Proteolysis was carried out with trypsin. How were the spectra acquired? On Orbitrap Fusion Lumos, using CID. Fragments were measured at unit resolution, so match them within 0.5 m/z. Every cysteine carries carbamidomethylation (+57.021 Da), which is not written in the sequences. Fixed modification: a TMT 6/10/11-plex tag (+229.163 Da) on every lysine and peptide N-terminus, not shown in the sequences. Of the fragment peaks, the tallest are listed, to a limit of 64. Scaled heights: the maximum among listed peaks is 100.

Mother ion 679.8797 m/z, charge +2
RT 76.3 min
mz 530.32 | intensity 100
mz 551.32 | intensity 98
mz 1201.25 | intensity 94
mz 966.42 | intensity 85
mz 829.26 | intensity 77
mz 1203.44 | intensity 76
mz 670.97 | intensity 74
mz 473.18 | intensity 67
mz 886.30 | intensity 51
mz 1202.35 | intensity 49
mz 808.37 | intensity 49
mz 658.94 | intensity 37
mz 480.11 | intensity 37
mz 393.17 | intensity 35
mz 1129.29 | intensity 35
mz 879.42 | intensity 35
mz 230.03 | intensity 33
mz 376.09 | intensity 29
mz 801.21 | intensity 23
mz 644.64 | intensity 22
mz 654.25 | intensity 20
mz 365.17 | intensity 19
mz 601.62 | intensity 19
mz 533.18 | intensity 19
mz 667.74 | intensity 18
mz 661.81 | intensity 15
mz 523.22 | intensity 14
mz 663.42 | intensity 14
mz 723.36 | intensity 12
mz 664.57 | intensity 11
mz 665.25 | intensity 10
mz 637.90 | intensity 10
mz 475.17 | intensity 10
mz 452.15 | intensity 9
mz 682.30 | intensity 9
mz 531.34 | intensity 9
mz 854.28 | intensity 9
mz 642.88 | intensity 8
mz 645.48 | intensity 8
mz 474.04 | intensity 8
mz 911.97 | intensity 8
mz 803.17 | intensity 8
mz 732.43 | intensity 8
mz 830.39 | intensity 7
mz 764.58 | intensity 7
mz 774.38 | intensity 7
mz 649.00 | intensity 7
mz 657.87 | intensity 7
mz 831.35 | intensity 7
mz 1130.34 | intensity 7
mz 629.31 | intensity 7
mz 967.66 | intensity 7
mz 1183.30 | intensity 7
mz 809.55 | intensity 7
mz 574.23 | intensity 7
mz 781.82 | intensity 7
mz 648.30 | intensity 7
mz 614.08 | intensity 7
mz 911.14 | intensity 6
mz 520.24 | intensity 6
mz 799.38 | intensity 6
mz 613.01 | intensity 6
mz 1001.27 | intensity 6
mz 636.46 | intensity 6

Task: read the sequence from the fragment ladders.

Precursor m/z 679.8797 at 2+ works out to 1357.745 Da neutral mass.

From the C-terminus, the y series, with water plus one proton (19.018) as its origin:
y1 376.09: +357.07 = K(+229.16)
y2 473.18: +97.09 = P
y3 530.32: +57.14 = G
y5 808.37: +278.05 = a gap consistent with D + Y, or F + M, or M + M(+15.99)
y6 879.42: +71.05 = A
y7 966.42: +87.00 = S
Last y -> MH+ (whole peptide): 392.33 = Y with the terminal +229.16

b series read N-terminus first; origin at a proton (1.007):
b1 393.17: +392.16 = Y with the terminal +229.16
b2 480.11: +86.94 = S
b3 551.32: +71.21 = A
b4 682.30: +130.98 = M
b5 829.26: +146.96 = F
b6 886.30: +57.04 = G
Gap between the last b ion and the whole peptide (MH+, less water): 454.44 = a gap consistent with K(+229.16) + P

Spectrum assigned to YSAMFGPK (calc. 1357.747 Da).

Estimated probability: 0.99
Fragment ions: {"376.09": "y1", "473.18": "y2", "530.32": "y3", "808.37": "y5", "879.42": "y6", "966.42": "y7", "393.17": "b1", "480.11": "b2", "551.32": "b3", "682.30": "b4", "829.26": "b5", "886.30": "b6", "533.18": "b3-H2O", "365.17": "a1", "452.15": "a2", "523.22": "a3", "654.25": "a4", "670.97": "p-H2O++", "474.04": "y2 isotope", "531.34": "y3 isotope", "809.55": "y5 isotope", "830.39": "b5 isotope"}